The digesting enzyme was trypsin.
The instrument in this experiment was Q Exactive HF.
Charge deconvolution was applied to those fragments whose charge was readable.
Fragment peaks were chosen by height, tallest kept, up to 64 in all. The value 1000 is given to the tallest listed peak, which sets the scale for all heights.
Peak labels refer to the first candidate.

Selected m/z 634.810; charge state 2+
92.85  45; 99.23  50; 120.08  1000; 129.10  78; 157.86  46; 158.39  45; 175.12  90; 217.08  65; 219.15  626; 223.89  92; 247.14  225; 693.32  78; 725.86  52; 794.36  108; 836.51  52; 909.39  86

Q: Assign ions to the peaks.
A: {"175.12": "y1 +R", "693.32": "y5", "794.36": "y6 +T", "909.39": "y7 +D", "247.14": "b2 +FV", "219.15": "a2", "217.08": "internal DT", "120.08": "immonium F"}

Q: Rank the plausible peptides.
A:
1. FVIDTPEYER: 0.99

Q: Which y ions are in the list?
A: y1, y5, y6 and y7.

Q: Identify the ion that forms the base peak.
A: The signal at m/z 120.08 corresponds to immonium F, namely the immonium ion of phenylalanine.

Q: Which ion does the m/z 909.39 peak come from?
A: At m/z 909.39: y7, corresponding to the last 7 residues (DTPEYER), charge 1+.